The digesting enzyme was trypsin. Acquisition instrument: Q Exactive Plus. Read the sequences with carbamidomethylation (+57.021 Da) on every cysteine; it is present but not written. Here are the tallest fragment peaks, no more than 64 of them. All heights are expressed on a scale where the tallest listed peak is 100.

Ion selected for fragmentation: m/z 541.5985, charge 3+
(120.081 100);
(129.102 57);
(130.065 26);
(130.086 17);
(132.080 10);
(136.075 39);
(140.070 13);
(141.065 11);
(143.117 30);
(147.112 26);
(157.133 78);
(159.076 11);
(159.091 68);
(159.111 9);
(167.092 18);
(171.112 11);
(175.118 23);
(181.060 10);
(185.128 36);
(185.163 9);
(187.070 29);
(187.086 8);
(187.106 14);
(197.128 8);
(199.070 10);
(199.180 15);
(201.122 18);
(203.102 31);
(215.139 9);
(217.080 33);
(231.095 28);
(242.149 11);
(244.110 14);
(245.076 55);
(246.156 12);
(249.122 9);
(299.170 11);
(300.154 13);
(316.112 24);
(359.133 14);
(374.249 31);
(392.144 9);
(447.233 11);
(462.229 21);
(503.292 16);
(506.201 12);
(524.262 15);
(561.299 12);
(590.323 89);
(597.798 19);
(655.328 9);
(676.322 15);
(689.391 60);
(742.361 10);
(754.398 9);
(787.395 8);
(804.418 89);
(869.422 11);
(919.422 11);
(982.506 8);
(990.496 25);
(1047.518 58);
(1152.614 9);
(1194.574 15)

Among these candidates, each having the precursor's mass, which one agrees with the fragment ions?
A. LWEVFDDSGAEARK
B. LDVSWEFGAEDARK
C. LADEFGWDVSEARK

Answer C: LADEFGWDVSEARK. b and y ions with a match: 5 for A, 3 for B and 12 for C.

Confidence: 0.99
Peak identities: F immonium 120.081, y1-H2O 129.102, y1-NH3 130.086, y1 147.112, a2 157.133, int AD-CO 159.076, W immonium 159.091, int VS-CO 159.111, b2 185.128, int AD 187.070, int VS 187.106, int SE-H2O 199.070, int SE 217.080, int DE 245.076, b3 300.154, int ADE 316.112, int GWD 359.133, y3 374.249, int DEF 392.144, y4 503.292, int FGWD 506.201, y9^2 524.262, y5 590.323, y10^2 597.798, y6 689.391, y7-NH3 787.395, y7 804.418, y8 990.496, y9 1047.518
Apparently also in the isolation window: TELQGLLDVAHHYK (3+, m/z 541.95): b2 231.095, y3 447.233, y5 655.328, y6 754.398, y7 869.422, y8 982.506, y10 1152.614